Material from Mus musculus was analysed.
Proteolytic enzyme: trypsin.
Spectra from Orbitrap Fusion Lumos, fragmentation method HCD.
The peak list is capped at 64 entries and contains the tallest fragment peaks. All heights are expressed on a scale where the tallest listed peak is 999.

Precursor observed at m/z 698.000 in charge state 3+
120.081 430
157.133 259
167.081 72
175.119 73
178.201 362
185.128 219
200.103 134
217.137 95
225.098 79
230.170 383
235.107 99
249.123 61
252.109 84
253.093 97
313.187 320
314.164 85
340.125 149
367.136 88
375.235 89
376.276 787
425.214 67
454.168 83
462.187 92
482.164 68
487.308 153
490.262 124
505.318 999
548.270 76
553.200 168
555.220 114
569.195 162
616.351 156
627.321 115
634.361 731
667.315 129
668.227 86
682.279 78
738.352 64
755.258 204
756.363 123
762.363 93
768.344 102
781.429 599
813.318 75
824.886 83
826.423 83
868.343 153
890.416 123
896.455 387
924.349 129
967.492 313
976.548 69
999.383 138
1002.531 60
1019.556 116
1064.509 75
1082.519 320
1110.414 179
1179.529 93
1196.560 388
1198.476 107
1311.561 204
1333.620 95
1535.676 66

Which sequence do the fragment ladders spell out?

Precursor record: m/z 698.000 | charge 3+ | neutral mass 2090.978 Da.

Reading from the C-terminal end, the y series starts at water plus a proton (19.018):
y1 376.276: +357.258 = K(+229.16)
y2 505.318: +129.042 = E
y3 634.361: +129.043 = E
y4 781.429: +147.068 = F
y5 896.455: +115.026 = D
y6 967.492: +71.037 = A
y7 1082.519: +115.027 = D
y8 1196.560: +114.041 = N
y9 1333.620: +137.060 = H
y11 1535.676: +202.056 = a mass that would fit D + S
Remainder from the last y ion to MH+: 556.31 = an unassigned stretch

Take a proton (1.007) as the start and read the b series from the N-terminus:
b2 185.128: +184.121 = a mass that would fit A + L/I
b3 313.187: +128.059 = Q
b? 1311.561: +998.374 = an unassigned stretch

Given the precursor mass, the b ion at 313.187 and the y ion at 1535.676 break bonds that are 244.13 apart: a mass that would fit F + P, or L/I + M

Reading, N- to C-terminus: [gap 184.121]Q[gap 244.13][gap 202.056]HNDADFEEK(+229.16) (unresolved stretches are given as masses).

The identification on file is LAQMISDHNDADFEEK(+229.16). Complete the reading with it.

- LA: calculated 184.121, observed 184.121
- MI: calculated 244.125, observed 244.13
- SD: calculated 202.059, observed 202.056
Total: 2090.978 Da calculated, 2090.978 Da from the precursor.

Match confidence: 99%
Fragment matches: y2 (505.318), y1 (376.276), y3 (634.361), y4 (781.429), immonium F (120.081), y8 (1196.560), y5 (896.455), whole tag (230.170), b3 (313.187), y7 (1082.519), y6 (967.492), a2 (157.133), b2 (185.128), b12 (1311.561), y3-H2O (616.351), y2-H2O (487.308), int SDH (340.125), int AQ (200.103), y9 2+ (667.315), b6-NH3 (627.321), y11 2+ (768.344), int DH (253.093), y9 (1333.620), int DHN (367.136), int HN (252.109), y12 2+ (824.886), int SDHN (454.168), int DH-CO (225.098), y7-H2O (1064.509), int DHND (482.164), y11 (1535.676)